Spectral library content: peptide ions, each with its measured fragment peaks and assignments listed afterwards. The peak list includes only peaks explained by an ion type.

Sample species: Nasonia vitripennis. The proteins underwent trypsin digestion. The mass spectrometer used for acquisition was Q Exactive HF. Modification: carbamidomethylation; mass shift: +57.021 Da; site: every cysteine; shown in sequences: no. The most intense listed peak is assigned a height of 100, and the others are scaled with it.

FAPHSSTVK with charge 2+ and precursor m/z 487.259
70.066 15.6% <immonium P>, 72.081 8.9% <immonium V>,
84.081 9.3% <immonium K-NH3>, 110.072 5.3% <immonium H>,
120.081 37.1% <immonium F>, 129.102 16.4% <y1-H2O+>,
130.086 8.2% <y1-NH3+>, 147.113 19.1% <y1+>,
191.118 40.8% <a2+>, 207.125 2.2% <PH-CO internal>,
219.112 16.1% <b2+>, 235.119 16.6% <PH internal>,
320.674 2.3% <y6-H2O++>, 322.150 1.5% <PHS internal>,
329.679 24.7% <y6++>, 369.201 13.0% <y7-H2O++>,
378.205 100.0% <y7++>, 413.724 7.7% <y8++>,
434.260 2.4% <y4+>, 510.230 2.6% <PHSST internal>,
521.292 23.8% <y5+>, 609.299 4.4% <PHSSTV internal>,
640.342 1.9% <y6-H2O+>, 658.350 15.9% <y6+>,
710.325 1.4% <b7-H2O+>, 737.398 1.7% <y7-H2O+>,
755.403 29.5% <y7+>, 826.440 1.6% <y8+>
Assignment confidence: 0.99

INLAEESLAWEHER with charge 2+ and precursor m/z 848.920
175.118 51.5% <y1+>, 200.139 17.6% <a2+>,
228.134 100.0% <b2+>, 287.134 56.7% <y2-NH3+>,
341.217 38.4% <b3+>, 441.219 20.8% <y3+>,
570.258 18.1% <y4+>, 756.338 35.5% <y5+>,
827.378 49.9% <y6+>, 840.410 15.9% <prec-NH3++>,
940.471 22.9% <y7+>, 1027.491 49.8% <y8+>,
1156.531 44.0% <y9+>, 1285.574 51.2% <y10+>,
1356.620 48.9% <y11+>, 1469.686 19.6% <y12+>
Assignment confidence: 0.99

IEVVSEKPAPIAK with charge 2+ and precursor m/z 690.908
101.107 3.3% <immonium K>, 102.055 4.6% <immonium E>,
129.102 52.1% <y1-H2O+>, 130.086 18.9% <y1-NH3+>,
147.112 28.2% <y1+>, 189.086 4.9% <SE-CO internal>,
201.123 3.1% <y2-NH3+>, 215.139 34.5% <a2+>,
217.082 3.7% <SE internal>, 218.149 34.9% <y2+>,
229.118 4.1% <EV internal>, 243.133 100.0% <b2+>,
258.146 4.1% <EK internal>, 282.180 5.0% <API internal>,
342.201 60.4% <b3+>, 413.275 4.8% <a4+>,
428.285 22.5% <y4+>, 441.270 11.5% <b4+>,
470.773 3.9% <y9++>, 520.311 19.9% <y10++>,
569.846 29.0% <y11++>, 596.377 51.1% <y6+>,
634.364 6.0% <y12++>, 724.472 16.6% <y7+>,
853.514 5.7% <y8+>, 940.543 62.4% <y9+>,
1039.610 33.3% <y10+>, 1138.676 20.9% <y11+>
Assignment confidence: 0.99

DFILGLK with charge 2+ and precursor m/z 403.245
84.081 3.6% <immonium K-NH3>, 86.097 43.8% <immonium L/I>,
88.040 3.7% <a1+>, 120.080 27.5% <immonium F>,
129.102 14.9% <y1-H2O+>, 130.086 6.9% <y1-NH3+>,
147.112 15.7% <y1+>, 235.107 100.0% <a2+>,
260.197 3.6% <y2+>, 263.102 23.9% <b2+>,
284.197 13.4% <ILG internal>, 317.217 21.4% <y3+>,
376.186 3.0% <b3+>, 430.302 36.9% <y4+>,
543.385 36.5% <y5+>
Assignment confidence: 0.99